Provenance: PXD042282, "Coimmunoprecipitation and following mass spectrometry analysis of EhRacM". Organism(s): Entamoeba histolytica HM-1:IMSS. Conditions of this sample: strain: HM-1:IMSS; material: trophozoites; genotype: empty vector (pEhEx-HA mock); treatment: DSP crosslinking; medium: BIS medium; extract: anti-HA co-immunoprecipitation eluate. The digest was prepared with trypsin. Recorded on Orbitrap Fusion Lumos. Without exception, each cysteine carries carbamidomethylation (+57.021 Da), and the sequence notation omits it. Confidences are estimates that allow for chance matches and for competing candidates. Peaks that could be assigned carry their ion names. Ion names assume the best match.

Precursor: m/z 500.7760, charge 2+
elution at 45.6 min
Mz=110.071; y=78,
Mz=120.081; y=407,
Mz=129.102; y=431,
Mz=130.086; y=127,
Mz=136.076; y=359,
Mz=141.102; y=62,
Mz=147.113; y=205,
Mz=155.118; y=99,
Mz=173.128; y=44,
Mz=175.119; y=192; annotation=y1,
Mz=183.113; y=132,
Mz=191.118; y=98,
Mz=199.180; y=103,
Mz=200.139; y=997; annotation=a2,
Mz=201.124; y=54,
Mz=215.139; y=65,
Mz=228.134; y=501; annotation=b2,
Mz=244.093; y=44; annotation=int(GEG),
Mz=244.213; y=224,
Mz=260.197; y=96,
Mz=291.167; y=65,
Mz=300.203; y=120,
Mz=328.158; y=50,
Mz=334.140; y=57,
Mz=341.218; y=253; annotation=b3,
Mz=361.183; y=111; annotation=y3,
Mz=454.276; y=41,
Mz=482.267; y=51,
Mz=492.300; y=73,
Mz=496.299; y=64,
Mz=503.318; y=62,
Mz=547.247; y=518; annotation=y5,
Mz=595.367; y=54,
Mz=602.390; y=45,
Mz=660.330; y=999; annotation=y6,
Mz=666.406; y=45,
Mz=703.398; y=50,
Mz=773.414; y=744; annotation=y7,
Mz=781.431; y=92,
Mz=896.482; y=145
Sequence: NLIIGEGER
Match probability: 99%
Could also be: none in contention
Error: +2.5 ppm; Backbone bonds with an ion: 5 of 8; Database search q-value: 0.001; Protein: Chorein, putative (EHI_067970, C4LTZ3); Position in protein: 2418-2426; Organism: Entamoeba histolytica; Measured neutral mass: 999.537 Da; Order taken from the database: N1-L2, G5-E6, G7-E8
Further peaks fit a co-eluting peptide: AFDAVAHLR/2 at m/z 500.27, with b3 334.14, y4 496.30, y5 595.37, y6 666.41, y7 781.43